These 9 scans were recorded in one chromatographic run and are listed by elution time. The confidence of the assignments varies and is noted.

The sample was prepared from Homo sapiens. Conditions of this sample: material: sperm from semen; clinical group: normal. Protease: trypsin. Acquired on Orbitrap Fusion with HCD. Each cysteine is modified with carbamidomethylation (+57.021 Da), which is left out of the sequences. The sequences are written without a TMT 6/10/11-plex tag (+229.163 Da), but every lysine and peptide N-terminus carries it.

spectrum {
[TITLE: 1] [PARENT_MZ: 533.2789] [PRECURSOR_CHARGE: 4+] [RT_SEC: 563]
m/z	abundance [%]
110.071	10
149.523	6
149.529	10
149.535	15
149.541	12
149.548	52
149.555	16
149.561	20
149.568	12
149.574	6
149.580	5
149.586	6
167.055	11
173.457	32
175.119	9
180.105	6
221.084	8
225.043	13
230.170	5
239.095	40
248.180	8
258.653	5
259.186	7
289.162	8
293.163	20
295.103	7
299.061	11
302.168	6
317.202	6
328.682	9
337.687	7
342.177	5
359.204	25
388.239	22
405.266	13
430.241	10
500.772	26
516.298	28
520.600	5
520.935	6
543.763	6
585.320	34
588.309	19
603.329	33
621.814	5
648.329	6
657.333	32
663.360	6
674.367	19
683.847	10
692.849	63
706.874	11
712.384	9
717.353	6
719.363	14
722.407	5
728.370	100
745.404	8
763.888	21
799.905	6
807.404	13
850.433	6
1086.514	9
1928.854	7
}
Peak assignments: y1 +R 175.119; y3 +PS 359.204; y3^2 180.105; y4 +A 430.241; y6 +GT 588.309; y7 +E 717.353; y11 1086.514; y11^2 543.763; y12^2 +R 621.814; y13^2 +A 657.333; y14^2 +A 692.849; y15^2 +A 728.370; y16^2 +A 763.888; y17^2 +S 807.404; b1 +S 317.202; b2 +A 388.239; b3 +Q 516.298; b4 +S 603.329; b5 +A 674.367; b6 +A 745.404; b12^2 663.360; b13^2 +S 706.874; b15^2 +EG 799.905; b16^2 +T 850.433; y3-NH3 342.177; y13-H2O^2 648.329; y14-H2O^2 683.847; y15-H2O^2 719.363; b4-H2O 585.320; whole tag 230.170
Best candidate: SAQSAAAARPQGSEGTAPSR with an M+1 precursor
Conf.: 0.99
Elemental formula: C83[13C]4H146N29[15N]O32
Bond coverage: 16 of 19
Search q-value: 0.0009

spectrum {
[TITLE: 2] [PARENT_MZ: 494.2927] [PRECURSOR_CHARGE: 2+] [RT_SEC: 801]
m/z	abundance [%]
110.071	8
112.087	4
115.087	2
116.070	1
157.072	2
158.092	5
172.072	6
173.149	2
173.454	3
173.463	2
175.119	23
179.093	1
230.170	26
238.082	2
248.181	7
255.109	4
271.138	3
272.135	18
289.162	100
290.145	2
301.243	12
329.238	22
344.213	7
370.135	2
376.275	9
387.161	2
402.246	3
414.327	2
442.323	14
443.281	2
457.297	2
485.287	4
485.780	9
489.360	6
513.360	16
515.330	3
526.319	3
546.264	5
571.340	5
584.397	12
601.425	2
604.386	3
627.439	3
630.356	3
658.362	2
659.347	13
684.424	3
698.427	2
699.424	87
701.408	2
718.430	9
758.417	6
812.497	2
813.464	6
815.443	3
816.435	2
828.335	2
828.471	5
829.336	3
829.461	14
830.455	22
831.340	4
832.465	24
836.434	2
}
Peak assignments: y1 +R 175.119; y2 +N 289.162; y5 +AAN(deam) 546.264; y6 +I 659.347; b1 +V 329.238; b2 +I 442.323; b3 +A 513.360; b4 +A 584.397; b5 +N(deam) 699.424; b6 +N 813.464; y1-NH3 158.092; y2-NH3 272.135; y3-NH3 387.161; a1 301.243; a2 414.327; parent-H2O^2 485.287; parent-NH3^2 485.780; imm(R-NH3) 112.087; whole tag 230.170
Best candidate: VIAAN(deam)NR
Conf.: 0.99
Elemental formula: C39[13C]4H75N12[15N]O13
Bond coverage: 6 of 6
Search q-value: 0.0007

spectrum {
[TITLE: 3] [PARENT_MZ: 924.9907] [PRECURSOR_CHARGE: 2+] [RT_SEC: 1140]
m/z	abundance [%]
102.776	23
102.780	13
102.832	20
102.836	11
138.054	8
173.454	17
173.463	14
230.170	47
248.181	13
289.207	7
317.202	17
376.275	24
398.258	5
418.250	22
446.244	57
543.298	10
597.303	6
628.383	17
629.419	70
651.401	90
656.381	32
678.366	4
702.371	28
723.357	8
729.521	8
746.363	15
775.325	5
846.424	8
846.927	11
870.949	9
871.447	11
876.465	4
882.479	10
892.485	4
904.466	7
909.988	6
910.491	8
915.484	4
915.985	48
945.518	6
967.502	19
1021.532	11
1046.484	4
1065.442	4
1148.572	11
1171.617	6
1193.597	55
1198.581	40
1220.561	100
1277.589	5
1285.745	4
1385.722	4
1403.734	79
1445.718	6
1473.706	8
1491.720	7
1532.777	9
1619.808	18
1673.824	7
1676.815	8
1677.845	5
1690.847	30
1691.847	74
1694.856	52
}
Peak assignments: y1 +K 376.275; y4 +GPV 629.419; y7 +SND(na) 967.502; y9 +PE 1193.597; y9^2 597.303; y11 +PI 1403.734; y11^2 702.371; y12 +E 1532.777; b1 +S 317.202; b2 +E 446.244; b3 +P 543.298; b4 +I 656.381; b6 +PE 882.479; b9 +SND(na) 1220.561; b10 +G 1277.589; b12 +PV 1473.706; y11-H2O 1385.722; a1 289.207; a2 418.250; a4 628.383; a12 1445.718; parent-H2O^2 915.985; whole tag 230.170
Best candidate: SEPIPESNDGPVK with a sodium ion in place of a proton (+21.982 Da); the site is not settled
Conf.: 0.90

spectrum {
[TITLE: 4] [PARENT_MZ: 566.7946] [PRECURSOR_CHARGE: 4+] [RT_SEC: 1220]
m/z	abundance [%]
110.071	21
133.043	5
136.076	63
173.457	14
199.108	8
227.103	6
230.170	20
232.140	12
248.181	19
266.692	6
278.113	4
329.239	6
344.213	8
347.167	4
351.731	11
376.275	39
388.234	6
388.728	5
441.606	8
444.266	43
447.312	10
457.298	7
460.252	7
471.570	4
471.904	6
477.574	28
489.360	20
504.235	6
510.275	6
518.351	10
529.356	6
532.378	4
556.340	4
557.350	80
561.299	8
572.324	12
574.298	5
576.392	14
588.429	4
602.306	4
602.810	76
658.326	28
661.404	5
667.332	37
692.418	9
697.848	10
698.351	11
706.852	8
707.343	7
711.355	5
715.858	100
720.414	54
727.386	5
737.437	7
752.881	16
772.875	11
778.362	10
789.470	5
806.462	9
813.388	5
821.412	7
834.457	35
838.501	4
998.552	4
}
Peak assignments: y1 +K 376.275; y2 +R 532.378; y2^2 266.692; y4^2 +QD 388.234; y6^2 +Q(deam)D 510.275; y7^2 +Q 574.298; y8^2 +G 602.810; y9^2 +E 667.332; y10^2 +P 715.858; y10^3 477.574; y11^2 +N 772.875; b1 +V 329.239; b2 +D 444.266; b3 +L 557.350; b4 +Y 720.414; b5 +N 834.457; y9-H2O^2 658.326; y10-H2O^2 706.852; y10-NH3^2 707.343; a3 529.356; a4 692.418; a5 806.462; internal PE-CO 199.108; internal PE 227.103; internal YN 278.113; imm(Y) 136.076; whole tag 230.170
Best candidate: VDLYNPEGQQ(deam)DQDRK
Conf.: 0.45
Also possible: VDLYNPEGQQDQ(deam)DRK (confidence 0.30); VDLYNPEGQ(deam)QDQDRK (confidence 0.20)

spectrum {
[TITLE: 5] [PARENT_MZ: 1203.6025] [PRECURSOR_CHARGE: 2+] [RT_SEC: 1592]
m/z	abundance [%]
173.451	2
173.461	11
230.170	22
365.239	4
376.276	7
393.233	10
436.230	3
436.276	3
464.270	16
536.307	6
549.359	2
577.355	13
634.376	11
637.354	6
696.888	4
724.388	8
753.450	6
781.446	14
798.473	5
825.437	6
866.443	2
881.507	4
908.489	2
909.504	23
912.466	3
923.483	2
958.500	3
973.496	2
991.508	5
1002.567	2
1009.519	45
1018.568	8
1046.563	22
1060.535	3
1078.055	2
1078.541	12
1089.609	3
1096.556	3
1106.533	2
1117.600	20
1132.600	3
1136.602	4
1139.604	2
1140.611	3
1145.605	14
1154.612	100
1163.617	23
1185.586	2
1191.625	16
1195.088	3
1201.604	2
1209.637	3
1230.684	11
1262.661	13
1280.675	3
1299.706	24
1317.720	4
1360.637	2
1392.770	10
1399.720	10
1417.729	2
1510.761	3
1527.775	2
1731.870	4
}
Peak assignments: y1 +K 376.276; y2 +C 536.307; y3 +T 637.354; y4 +S 724.388; y5 +T 825.437; y6 +S 912.466; y7 +P 1009.519; y10 +ALS(ph) 1360.637; b1 +Y 393.233; b2 +A 464.270; b3 +L 577.355; b4 +G 634.376; b5 +F 781.446; b6 +Q 909.504; b7 +H 1046.563; b8 +A 1117.600; b9 +L 1230.684; y7-H2O 991.508; y8-H3PO4 1078.541; y9-H3PO4 1191.625; y10-H3PO4 1262.661; y11-H3PO4 1399.720; y12-H3PO4 1527.775; y14-H3PO4 1731.870; y14-H3PO4^2 866.443; y16-H3PO4^2 958.500; b10-H3PO4 1299.706; a1 365.239; a2 436.276; a3 549.359; a5 753.450; a6 881.507; a7 1018.568; a8 1089.609; parent-H3PO4^2 1154.612; parent-NH3^2 1195.088; whole tag 230.170
Best candidate: YALGFQHALS(ph)PSTSTCK
Conf.: 0.99
Elemental formula: C98[13C]8H167N24[15N]2O33PS
Bond coverage: 16 of 16
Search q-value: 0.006

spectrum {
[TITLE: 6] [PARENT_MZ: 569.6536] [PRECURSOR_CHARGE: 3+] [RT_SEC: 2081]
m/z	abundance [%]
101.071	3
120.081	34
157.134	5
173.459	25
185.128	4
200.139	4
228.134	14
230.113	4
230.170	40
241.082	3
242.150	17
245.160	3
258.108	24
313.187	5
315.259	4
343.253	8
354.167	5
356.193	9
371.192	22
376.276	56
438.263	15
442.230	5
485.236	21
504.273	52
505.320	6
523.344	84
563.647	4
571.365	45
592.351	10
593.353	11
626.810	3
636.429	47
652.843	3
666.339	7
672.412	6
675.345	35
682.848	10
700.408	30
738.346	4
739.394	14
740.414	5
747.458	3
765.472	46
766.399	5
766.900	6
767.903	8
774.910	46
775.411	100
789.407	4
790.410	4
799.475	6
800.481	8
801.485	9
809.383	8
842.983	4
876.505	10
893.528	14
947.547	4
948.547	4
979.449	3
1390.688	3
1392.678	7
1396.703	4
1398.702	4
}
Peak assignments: none
Best candidate: unassigned

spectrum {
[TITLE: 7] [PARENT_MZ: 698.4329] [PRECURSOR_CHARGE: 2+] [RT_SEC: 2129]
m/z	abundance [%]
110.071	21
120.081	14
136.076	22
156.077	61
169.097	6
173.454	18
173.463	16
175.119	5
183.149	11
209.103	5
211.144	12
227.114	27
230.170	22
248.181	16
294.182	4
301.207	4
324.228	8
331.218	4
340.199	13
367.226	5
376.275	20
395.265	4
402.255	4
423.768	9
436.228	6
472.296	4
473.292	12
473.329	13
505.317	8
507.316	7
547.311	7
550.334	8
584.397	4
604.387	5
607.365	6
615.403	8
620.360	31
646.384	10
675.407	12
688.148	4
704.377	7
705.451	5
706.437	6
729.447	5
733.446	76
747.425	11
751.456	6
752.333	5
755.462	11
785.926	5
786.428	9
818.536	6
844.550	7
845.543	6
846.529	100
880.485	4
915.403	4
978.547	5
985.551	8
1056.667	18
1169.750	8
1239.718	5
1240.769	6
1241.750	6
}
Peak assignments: y1 +H 156.077; y2 +A 227.114; y3 +L 340.199; y5 +PI 550.334; b1 +T 331.218; b2 +A 402.255; b3 +A 473.292; b4 +F 620.360; b5 +L 733.446; b6 +L 846.529; b8 +PI 1056.667; b9 +L 1169.750; y2-H2O 209.103; a5 705.451; a6 818.536; internal LP-CO 183.149; internal LP 211.144; internal LLP 324.228; internal PILA 395.265; imm(H) 110.071; imm(F) 120.081; whole tag 230.170
Best candidate: TAAFLLPILAH
Conf.: 0.99
Elemental formula: C65[13C]4H111N14[15N]O15
Bond coverage: 9 of 10
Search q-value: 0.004

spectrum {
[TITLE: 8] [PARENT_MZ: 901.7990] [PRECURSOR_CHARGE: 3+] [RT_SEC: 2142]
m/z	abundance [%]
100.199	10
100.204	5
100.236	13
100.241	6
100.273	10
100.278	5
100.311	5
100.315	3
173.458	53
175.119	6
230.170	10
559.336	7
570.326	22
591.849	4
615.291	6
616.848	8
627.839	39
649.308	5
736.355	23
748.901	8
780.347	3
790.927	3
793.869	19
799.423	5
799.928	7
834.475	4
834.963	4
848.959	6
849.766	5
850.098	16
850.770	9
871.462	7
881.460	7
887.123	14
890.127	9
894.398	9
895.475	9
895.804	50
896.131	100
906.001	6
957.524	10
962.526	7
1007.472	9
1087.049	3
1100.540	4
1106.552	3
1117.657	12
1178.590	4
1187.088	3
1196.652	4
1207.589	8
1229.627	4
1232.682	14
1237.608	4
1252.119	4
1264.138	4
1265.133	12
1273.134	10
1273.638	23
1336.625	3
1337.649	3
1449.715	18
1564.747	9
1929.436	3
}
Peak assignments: y1 +R 175.119; y5 649.308; y6 +M 780.347; y7 +N 894.398; y8 +I 1007.472; y9 +V 1106.552; y10 +T 1207.589; y11 +E 1336.625; y12 +I 1449.715; y13^2 +D(na) 793.869; y18^2 1187.088; b6 1117.657; b6^2 559.336; b7^2 +D(na) 627.839; b9^2 +IE 748.901; b10^2 +T 799.423; b11^2 +V 848.959; b13^2 +IN 962.526; b18^2 1265.133; y18-NH3^2 1178.590; parent-H2O^3 895.804; parent-NH3^3 896.131; whole tag 230.170; b10^2+i 799.928
Best candidate: TSNKIDDIETVINMLCNSR + a sodium ion in place of a proton (+21.982 Da) (site open)
Conf.: 0.90

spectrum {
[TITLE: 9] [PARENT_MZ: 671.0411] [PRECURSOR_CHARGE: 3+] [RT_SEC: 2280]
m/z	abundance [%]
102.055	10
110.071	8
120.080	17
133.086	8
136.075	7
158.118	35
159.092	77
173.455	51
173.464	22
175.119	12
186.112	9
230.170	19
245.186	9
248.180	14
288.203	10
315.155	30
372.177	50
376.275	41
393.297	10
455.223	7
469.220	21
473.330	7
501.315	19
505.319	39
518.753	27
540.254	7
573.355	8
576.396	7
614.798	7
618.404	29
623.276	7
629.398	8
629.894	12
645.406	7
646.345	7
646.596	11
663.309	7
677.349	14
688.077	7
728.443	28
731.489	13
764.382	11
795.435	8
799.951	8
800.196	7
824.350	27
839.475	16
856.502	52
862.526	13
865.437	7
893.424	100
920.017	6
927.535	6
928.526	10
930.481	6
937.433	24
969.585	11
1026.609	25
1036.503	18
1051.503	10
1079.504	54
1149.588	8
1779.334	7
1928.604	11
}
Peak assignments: y1 +K 376.275; y2 +Q(deam) 505.319; y3 +I 618.404; y4 +L 731.489; y5 +M 862.526; b3 +M(ox)DM 623.276; b5 +SN 824.350; b6 +I 937.433; b7 +V 1036.503; b8 +L 1149.588; whole tag 230.170
Best candidate: M(ox)DMSNIVLMLIQ(deam)K
Conf.: 0.65
Also possible: MDM(ox)SNIVLMLIQ(deam)K (confidence 0.30)